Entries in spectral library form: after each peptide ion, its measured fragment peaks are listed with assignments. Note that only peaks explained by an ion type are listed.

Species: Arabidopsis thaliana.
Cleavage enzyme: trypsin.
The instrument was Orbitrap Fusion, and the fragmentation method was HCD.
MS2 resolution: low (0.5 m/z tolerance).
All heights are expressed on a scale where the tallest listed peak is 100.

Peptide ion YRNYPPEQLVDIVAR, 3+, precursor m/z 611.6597
• [347.7,74] b5 2+
• [396.2,15] b6 2+
• [458.4,33] y4
• [573.3,100] y5
• [574.3,25] y5 isotope
• [597.3,74] b4
• [598.3,24] b4 isotope
• [672.4,73] y6
• [694.3,20] b5
• [785.5,44] y7
• [896.5,15] y8-NH3
• [913.5,62] y8
Match probability: 99%

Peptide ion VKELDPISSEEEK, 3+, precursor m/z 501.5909
• [228.2,4] b2
• [258.1,8] y2-H2O
• [276.2,11] y2
• [341.8,8] b6 2+
• [387.2,6] y3-H2O
• [405.2,7] y3
• [459.7,4] y8 2+
• [470.3,12] b4
• [534.3,7] y4
• [535.3,3] y4 isotope
• [567.3,13] b5-H2O
• [568.2,5] b5-H2O isotope
• [585.4,31] b5
• [586.4,9] b5 isotope
• [621.3,15] y5
• [622.2,7] y5 isotope
• [682.4,18] b6
• [683.3,6] b6 isotope
• [708.3,100] y6
• [709.3,29] y6 isotope
• [795.4,3] b7
• [821.4,4] y7
• [918.5,3] y8
Match probability: 99%

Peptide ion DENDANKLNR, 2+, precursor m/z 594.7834
• [217.1,91] a2
• [245.1,78] b2
• [272.1,14] y2-NH3
• [289.2,53] y2
• [358.3,18] y6 2+
• [359.1,17] b3
• [402.4,84] y3
• [416.2,13] y7 2+
• [456.2,9] b4-H2O
• [472.7,94] y8 2+
• [474.1,39] b4
• [475.1,7] b4 isotope
• [528.2,31] b5-NH3
• [530.3,42] y4
• [531.4,11] y4 isotope
• [537.5,84] y9 2+
• [545.2,10] b5
• [627.4,9] y5-NH3
• [644.4,80] y5
• [645.3,27] y5 isotope
• [698.4,10] y6-NH3
• [715.4,100] y6
• [716.4,35] y6 isotope
• [770.3,8] b7-NH3
• [813.5,16] y7-NH3
• [830.5,73] y7
• [831.5,34] y7 isotope
• [900.3,10] b8
• [927.5,30] y8-NH3
• [928.5,20] y8-NH3 isotope
• [944.5,80] y8
• [945.6,45] y8 isotope
• [1014.5,7] b9
Match probability: 99%